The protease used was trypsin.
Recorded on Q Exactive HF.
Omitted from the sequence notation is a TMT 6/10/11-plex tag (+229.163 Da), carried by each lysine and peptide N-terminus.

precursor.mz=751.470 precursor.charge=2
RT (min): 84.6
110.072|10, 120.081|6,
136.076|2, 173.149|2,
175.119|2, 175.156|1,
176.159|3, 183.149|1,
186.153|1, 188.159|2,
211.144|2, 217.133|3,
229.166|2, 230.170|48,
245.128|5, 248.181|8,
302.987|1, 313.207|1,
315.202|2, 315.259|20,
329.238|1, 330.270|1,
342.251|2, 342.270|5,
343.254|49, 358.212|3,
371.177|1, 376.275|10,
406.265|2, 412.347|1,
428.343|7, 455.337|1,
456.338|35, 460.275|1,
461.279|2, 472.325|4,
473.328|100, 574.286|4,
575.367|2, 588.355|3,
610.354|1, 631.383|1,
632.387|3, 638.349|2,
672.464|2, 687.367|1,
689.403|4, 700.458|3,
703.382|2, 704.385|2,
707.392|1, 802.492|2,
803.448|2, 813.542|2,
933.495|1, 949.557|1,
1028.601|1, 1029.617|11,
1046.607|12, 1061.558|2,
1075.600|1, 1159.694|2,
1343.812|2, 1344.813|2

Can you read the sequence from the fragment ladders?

Precursor at m/z 751.470 and 2+, hence neutral mass 1500.925 Da.

y ladder, read from the C-terminal end, beginning with water plus a proton (19.018):
y1 376.275: +357.257 = K(+229.16)
y2 473.328: +97.053 = P
y3 588.355: +115.027 = D
y4 689.403: +101.048 = T
y5 802.492: +113.089 = L/I
y6 949.557: +147.065 = F
y7 1046.607: +97.050 = P
y8 1159.694: +113.087 = L/I
Subtract the last y ion from the whole peptide (MH+): 342.24 = L/I with the terminal +229.16

b series, N-terminal end first, starting from the mass of a proton (1.007):
b1 343.254: +342.247 = L/I with the terminal +229.16
b2 456.338: +113.084 = L/I
b4 700.458: +244.120 = maybe F + P, or L/I + M; order not shown
b5 813.542: +113.084 = L/I
b7 1029.617: +216.075 = maybe C + L/I, or D + T, or E + S; order not shown
MH+ - H2O - last b ion: 454.31 = maybe K(+229.16) + P; order not shown

The matched sequence, IIPFLTDPK, has a theoretical mass of 1500.932 Da. The steps do not tell L from I, so the letters chosen there are not shown by the ladders.

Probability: 99%
Matched peaks: 120.081 = immonium F, 183.149 = internal-IP-CO, 211.144 = internal-IP, 217.133 = internal-PF-CO, 230.170 = tag ion, 245.128 = internal-PF, 315.259 = a1, 343.254 = b1, 358.212 = internal-IPF, 376.275 = y1, 428.343 = a2, 456.338 = b2, 473.328 = y2, 574.286 = internal-PFLTD, 588.355 = y3, 672.464 = a4, 689.403 = y4, 700.458 = b4, 802.492 = y5, 813.542 = b5, 949.557 = y6, 1028.601 = y7-H2O, 1029.617 = b7, 1046.607 = y7, 1159.694 = y8